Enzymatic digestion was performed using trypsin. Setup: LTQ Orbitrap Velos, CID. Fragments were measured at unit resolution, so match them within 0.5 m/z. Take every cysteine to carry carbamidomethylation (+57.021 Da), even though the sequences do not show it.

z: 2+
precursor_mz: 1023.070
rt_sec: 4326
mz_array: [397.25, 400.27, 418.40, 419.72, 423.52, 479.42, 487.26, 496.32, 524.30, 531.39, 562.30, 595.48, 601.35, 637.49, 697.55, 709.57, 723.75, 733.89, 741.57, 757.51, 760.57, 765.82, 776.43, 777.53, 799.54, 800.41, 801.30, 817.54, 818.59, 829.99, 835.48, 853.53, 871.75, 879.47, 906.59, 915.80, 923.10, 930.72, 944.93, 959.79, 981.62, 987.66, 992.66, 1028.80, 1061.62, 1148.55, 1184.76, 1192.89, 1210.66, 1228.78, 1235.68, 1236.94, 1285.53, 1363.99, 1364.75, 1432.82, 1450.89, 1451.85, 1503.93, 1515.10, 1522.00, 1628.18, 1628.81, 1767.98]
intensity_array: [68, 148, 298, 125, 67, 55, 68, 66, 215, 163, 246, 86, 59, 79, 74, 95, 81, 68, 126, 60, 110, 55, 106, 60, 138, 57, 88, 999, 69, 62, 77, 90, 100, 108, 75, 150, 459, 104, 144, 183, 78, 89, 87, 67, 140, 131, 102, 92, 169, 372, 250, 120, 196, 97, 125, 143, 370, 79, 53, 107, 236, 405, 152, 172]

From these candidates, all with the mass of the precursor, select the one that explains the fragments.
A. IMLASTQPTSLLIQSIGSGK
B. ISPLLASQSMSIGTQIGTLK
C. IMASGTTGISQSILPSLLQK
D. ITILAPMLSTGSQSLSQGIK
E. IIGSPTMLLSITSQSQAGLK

Which one? B, ISPLLASQSMSIGTQIGTLK.

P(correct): 99%
Peak identities: 400.27 (y(4)-H2O), 418.40 (y(4)), 496.32 (a(5)), 524.30 (b(5)), 531.39 (y(5)), 595.48 (b(6)), 760.57 (y(7)), 799.54 (y(8)-H2O), 817.54 (y(8)), 818.59 (y(8) isotope), 879.47 (b(9)-H2O), 923.10 (y(18)++), 930.72 (y(9)), 1028.80 (b(10)), 1148.55 (y(11)), 1210.66 (b(12)-H2O), 1228.78 (b(12)), 1235.68 (y(12)), 1285.53 (b(13)), 1363.99 (y(13)), 1432.82 (y(14)-H2O), 1450.89 (y(14)), 1451.85 (y(14) isotope), 1503.93 (y(15)-H2O), 1522.00 (y(15)), 1628.18 (b(16)), 1767.98 (b(18)-H2O)